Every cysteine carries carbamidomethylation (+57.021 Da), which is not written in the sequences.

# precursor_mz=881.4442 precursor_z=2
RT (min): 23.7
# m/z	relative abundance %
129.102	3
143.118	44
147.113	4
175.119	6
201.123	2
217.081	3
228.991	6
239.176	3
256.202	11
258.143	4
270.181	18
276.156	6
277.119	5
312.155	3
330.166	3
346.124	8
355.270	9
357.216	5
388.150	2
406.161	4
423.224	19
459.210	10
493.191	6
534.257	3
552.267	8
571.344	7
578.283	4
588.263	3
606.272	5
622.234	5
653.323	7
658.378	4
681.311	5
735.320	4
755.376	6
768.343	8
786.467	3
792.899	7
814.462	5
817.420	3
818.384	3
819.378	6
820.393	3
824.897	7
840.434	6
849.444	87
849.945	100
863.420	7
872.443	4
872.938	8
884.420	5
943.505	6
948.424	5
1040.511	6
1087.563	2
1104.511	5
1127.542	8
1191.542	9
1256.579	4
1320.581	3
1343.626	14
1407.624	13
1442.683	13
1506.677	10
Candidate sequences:
1. IK(me)VSESGVEGSGPM(ox)AQR | very likely
Modified residues: methylation on K2 and oxidation on M14 | Molecular formula: C72H124N22O27S | Intensity explained: 62% | Backbone bonds with an ion: 10 of 16 | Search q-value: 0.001
Labelled peaks: 175.12 -> y1 | 819.38 -> y8 | 948.42 -> y9 | 1104.51 -> y11 | 1191.54 -> y12 | 1320.58 -> y13 | 1407.62 -> y14 | 1506.68 -> y15 | 824.90 -> y16²⁺ | 256.20 -> b2 | 355.27 -> b3 | 571.34 -> b5 | 658.38 -> b6 | 814.46 -> b8 | 943.51 -> b9 | 1087.56 -> b11 | 755.38 -> y8-CH4SO | 884.42 -> y9-CH4SO | 1040.51 -> y11-CH4SO | 1256.58 -> y13-CH4SO | 1343.63 -> y14-CH4SO | 792.90 -> y16-CH4SO²⁺ | 239.18 -> b2-NH3 | 1127.54 -> b12-NH3 | 1442.68 -> b15-NH3 | 786.47 -> a8 | 849.44 -> prec-CH4SO²⁺ | 872.44 -> prec-H2O²⁺ | 872.94 -> prec-NH3²⁺ | 849.95 -> prec-CH4SO²⁺ isotope

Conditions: The peptides result from digestion with trypsin. How were the spectra acquired? On Orbitrap Exploris 480, using HCD.